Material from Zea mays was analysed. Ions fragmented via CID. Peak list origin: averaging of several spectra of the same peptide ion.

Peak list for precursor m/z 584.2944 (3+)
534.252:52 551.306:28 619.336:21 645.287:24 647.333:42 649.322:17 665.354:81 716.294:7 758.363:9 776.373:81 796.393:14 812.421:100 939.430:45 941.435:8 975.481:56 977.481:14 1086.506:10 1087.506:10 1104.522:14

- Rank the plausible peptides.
  KEEFIEYFNQYIK
Assignment confidence: 0.99

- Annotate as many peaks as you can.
  534.252: b4, 619.336: a5, 647.333: b5, 665.354: y5, 758.363: b6-H2O, 776.373: b6, 812.421: y6, 939.430: b7, 975.481: y7, 1086.506: b8, 1087.506: y8-NH3, 1104.522: y8

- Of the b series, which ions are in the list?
  b4, b5, b6, b7 and b8.

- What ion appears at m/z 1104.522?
  m/z 1104.522 = y8; the last 8 residues (EYFNQYIK), charge 1+.